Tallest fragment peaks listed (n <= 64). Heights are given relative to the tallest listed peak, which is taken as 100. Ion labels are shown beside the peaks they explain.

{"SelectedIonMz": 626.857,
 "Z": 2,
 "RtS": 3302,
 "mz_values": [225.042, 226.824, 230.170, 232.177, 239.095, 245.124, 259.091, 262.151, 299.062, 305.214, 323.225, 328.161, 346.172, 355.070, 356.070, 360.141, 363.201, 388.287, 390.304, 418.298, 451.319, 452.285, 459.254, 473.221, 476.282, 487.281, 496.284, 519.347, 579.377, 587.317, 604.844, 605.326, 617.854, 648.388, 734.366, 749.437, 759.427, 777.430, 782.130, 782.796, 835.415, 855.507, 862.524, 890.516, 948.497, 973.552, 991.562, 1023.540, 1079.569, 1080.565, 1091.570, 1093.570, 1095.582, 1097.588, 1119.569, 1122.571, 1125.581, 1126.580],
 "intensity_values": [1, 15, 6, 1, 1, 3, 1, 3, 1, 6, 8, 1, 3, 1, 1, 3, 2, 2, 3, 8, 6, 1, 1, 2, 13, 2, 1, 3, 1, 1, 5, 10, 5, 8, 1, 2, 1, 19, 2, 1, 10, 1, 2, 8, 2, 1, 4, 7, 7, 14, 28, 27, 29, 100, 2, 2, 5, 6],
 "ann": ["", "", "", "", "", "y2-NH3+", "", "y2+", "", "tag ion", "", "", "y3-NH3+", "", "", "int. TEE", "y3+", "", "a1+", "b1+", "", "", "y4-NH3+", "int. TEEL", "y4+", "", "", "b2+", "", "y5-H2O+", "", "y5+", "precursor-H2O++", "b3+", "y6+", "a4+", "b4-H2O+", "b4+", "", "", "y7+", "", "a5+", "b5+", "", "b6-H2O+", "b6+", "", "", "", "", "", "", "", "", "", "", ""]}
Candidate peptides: {"(tmtpro)-LTEELTSR": "99%"}
Formula: C47[13C]7H94N12[15N]2O19 | Calculated monoisotopic mass: 1251.6995 Da | Backbone bonds with an ion: 6 of 7 | Order taken from the database: S7-R8

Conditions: Proteins were subjected to digestion with trypsin. Instrument for these spectra: Orbitrap Fusion Lumos.